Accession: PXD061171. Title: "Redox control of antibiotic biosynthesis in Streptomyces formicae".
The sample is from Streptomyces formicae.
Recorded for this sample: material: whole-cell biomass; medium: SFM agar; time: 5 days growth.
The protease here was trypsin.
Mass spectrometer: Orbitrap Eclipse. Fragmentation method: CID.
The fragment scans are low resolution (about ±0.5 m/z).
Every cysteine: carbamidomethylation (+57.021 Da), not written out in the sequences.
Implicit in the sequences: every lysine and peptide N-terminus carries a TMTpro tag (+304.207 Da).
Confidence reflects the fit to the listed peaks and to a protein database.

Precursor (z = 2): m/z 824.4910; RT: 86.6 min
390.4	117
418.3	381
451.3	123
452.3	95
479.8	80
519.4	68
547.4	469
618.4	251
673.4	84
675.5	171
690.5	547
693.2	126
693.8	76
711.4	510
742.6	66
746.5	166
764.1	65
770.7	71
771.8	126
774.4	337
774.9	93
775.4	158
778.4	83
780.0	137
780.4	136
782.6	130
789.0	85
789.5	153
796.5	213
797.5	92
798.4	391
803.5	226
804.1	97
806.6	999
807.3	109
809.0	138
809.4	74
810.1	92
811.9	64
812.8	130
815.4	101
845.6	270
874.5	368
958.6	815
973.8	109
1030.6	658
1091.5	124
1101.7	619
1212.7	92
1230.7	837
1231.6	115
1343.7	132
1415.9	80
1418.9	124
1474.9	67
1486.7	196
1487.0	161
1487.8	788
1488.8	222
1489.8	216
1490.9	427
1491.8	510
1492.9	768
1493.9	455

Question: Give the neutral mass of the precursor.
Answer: Computed: 1646.967 Da. Method: (m/z − 1.00728) × 2.

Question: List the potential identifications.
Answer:
1) LEAGVALPALYAR - 0.99

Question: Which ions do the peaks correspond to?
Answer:
690.5	y6+
803.5	y7+
874.5	y8+
1030.6	y10+
1101.7	y11+
1230.7	y12+
418.3	b1+
547.4	b2+
618.4	b3+
675.5	b4+
774.4	b5+
845.6	b6+
958.6	b7+
673.4	y6-NH3+
1212.7	y12-H2O+
390.4	a1+
519.4	a2+
746.5	a5+
815.4	precursor-H2O++
1231.6	y12+ iso1

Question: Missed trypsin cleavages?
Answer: The peptide contains none.

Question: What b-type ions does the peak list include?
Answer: b1, b2, b3, b4, b5, b6 and b7.

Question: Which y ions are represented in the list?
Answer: y6, y7, y8, y10, y11 and y12.

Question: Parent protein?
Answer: Putative cytochrome P450 hydroxylase (KY5_3596, A0A291QAY8), residues 357 to 369.